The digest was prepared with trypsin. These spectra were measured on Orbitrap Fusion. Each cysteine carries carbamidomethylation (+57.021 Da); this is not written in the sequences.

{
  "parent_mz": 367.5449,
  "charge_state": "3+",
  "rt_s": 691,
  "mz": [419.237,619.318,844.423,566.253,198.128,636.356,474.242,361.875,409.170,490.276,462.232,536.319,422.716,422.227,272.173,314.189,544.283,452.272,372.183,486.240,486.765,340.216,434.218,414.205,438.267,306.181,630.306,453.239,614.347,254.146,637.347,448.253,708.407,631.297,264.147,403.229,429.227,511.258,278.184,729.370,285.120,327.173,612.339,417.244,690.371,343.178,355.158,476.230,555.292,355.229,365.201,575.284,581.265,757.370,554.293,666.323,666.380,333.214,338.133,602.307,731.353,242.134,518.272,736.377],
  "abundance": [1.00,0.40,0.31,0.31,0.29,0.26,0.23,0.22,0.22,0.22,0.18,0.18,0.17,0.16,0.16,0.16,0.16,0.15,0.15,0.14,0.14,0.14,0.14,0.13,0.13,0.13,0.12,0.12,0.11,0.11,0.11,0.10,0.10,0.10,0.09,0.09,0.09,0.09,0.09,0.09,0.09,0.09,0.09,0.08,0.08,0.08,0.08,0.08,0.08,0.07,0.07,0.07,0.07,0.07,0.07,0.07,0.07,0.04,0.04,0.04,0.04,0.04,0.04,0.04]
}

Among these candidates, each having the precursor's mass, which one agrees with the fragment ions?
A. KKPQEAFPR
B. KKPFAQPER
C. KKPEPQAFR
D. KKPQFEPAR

The answer is KKPQEAFPR, option A.

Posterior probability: 0.99
Ion assignments: 419.237 is y3 | 619.318 is y5 | 844.423 is y7 | 361.875 is precursor-NH3^3+ | 490.276 is y4 | 422.716 is y7^2+ | 272.173 is y2 | 486.765 is y8^2+ | 414.205 is y7-NH3^2+ | 306.181 is b5^2+ | 729.370 is y6-H2O | 355.158 is int. PQE